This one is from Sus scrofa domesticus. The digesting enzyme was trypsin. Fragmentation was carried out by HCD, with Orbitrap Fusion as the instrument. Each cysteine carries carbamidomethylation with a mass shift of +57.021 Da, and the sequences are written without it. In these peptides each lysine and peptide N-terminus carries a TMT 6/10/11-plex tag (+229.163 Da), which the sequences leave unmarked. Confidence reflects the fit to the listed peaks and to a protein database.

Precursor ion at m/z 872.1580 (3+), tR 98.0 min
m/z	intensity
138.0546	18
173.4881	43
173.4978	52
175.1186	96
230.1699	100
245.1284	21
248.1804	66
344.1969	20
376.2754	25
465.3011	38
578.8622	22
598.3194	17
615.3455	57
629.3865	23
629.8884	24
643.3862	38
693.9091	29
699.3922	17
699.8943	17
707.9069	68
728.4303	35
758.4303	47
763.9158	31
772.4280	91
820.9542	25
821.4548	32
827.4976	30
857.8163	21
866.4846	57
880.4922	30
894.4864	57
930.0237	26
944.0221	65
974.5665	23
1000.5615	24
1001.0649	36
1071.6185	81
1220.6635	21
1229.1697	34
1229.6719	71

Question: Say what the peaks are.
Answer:
175.1186: y1
615.3455: y5
728.4303: y6
827.4976: y7
974.5665: y8
1071.6185: y9
465.3011: b4²⁺
578.8622: b6²⁺
643.3862: b7²⁺
707.9069: b8²⁺
772.4280: b9²⁺
820.9542: b10²⁺
894.4864: b11²⁺
944.0221: b12²⁺
1000.5615: b13²⁺
598.3194: y5-NH3
699.3922: b8-NH3²⁺
763.9158: b9-NH3²⁺
866.4846: parent-NH3³⁺
245.1284: internal-PF
344.1969: internal-PFV
230.1699: whole tag
699.8943: b8-NH3²⁺ iso1
821.4548: b10²⁺ iso1
1001.0649: b13²⁺ iso1

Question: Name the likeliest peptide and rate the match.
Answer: RKGEVQEEEPFVLPLTER
How sure: secure